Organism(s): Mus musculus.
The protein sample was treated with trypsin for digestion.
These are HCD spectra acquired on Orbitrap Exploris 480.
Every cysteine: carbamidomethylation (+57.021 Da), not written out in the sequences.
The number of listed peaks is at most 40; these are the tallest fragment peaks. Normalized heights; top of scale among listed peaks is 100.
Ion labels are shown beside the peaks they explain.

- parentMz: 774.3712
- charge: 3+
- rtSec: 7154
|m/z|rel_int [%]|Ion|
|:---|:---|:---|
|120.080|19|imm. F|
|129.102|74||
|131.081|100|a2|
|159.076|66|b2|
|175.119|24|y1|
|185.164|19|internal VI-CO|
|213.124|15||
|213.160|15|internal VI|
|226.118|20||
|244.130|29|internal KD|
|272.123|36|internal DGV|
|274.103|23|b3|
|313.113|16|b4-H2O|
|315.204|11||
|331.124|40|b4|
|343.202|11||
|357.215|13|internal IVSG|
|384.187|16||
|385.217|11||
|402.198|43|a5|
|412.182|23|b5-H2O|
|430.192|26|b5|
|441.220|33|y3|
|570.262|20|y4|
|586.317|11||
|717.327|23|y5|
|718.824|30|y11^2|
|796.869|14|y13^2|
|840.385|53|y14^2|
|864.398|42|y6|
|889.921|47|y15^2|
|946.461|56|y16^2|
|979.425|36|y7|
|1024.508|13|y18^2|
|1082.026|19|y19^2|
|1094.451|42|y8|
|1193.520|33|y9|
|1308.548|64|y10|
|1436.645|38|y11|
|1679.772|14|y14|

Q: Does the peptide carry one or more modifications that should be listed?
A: Modifications to report: none.

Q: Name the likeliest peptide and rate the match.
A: SADGVIVSGVKDVDDFFEHER [0.99]

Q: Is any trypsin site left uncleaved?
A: Number missed: 1, directly after K11.

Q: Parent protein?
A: Sorting nexin-6 (Snx6, Q6P8X1), residues 194 to 214.

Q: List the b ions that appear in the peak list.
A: b2, b3, b4 and b5.